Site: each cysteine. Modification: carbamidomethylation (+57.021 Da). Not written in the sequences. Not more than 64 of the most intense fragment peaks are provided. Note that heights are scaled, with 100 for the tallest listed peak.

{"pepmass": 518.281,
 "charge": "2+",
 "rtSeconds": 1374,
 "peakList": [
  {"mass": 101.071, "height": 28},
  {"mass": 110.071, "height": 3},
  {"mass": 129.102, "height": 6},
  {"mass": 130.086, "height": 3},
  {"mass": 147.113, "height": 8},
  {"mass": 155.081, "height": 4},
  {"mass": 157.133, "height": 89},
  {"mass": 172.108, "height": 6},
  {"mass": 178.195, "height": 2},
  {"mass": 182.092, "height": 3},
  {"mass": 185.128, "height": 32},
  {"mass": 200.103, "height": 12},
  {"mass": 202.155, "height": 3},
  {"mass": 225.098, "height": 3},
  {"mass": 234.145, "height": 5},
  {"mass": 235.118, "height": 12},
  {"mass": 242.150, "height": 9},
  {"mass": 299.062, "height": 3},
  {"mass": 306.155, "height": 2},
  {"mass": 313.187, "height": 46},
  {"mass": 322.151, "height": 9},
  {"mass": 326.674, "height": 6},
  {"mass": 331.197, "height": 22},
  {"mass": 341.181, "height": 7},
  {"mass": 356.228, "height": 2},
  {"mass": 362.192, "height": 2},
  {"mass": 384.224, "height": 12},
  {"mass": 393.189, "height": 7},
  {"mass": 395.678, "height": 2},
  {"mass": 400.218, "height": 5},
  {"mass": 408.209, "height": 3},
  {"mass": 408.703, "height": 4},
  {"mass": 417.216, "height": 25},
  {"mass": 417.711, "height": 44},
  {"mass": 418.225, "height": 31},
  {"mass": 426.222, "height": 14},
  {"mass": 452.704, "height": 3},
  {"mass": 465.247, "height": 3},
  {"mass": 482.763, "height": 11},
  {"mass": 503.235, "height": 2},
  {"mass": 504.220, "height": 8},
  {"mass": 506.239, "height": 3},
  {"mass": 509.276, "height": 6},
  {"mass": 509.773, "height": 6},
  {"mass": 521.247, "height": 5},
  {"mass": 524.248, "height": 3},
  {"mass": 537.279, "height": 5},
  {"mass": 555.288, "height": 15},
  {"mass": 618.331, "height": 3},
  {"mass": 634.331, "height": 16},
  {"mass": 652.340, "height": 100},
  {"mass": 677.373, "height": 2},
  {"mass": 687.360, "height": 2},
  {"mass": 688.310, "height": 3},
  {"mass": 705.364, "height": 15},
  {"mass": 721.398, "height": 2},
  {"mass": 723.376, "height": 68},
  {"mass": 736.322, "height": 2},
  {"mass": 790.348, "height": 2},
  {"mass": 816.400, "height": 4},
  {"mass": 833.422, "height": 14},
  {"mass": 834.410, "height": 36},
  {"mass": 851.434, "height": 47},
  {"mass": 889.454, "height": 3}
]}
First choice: ALQAPHSPSK
Match confidence: 99%
PTMs: none
Monoisotopic mass: 1034.5509 Da
Cleavages seen: 9 of 9
Protein: Pre-B-cell leukemia transcription factor-interacting protein 1 (PBXIP1, Q96AQ6)
Precursor neutral mass: 1034.547 Da
Order not shown by the fragments: none
Peak assignments: {"y6": 652.340, "a2": 157.133, "y7": 723.376, "y8": 851.434, "b3": 313.187, "y8-NH3²⁺": 417.711, "y8-NH3": 834.410, "b2": 185.128, "y4": 418.225, "imm(Q)": 101.071, "y8-H2O²⁺": 417.216, "y3": 331.197, "y6-H2O": 634.331, "y5": 555.288, "b7": 705.364, "y8²⁺": 426.222, "y8-H2O": 833.422, "internal PH": 235.118, "internal QA": 200.103, "b4": 384.224, "y9²⁺": 482.763, "internal PHS": 322.151, "internal LQ": 242.150, "y1": 147.113, "internal APHS": 393.189, "internal QA-CO": 172.108, "precursor-NH3²⁺": 509.773, "y6²⁺": 326.674, "y1-H2O": 129.102, "precursor-H2O²⁺": 509.276, "y4-H2O": 400.218, "y5-H2O": 537.279, "y2": 234.145, "internal HS": 225.098, "imm(H)": 110.071, "b6": 618.331, "y1-NH3": 130.086, "b9": 889.454, "internal APH": 306.155, "a7": 677.373, "y7²⁺": 362.192, "a4": 356.228, "b7-H2O": 687.360}

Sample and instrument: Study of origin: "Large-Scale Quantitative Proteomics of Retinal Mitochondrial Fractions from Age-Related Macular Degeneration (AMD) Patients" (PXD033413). Derived from Homo sapiens. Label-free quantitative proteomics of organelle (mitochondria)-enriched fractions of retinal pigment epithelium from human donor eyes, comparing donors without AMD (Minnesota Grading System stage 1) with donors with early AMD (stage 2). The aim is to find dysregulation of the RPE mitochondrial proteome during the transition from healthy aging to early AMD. Conditions of this sample: material: retinal pigment epithelium, organelle-enriched fraction; clinical group: early AMD (Minnesota Grading System stage 2). The digestion used trypsin. The instrument in this experiment was Orbitrap Fusion Lumos.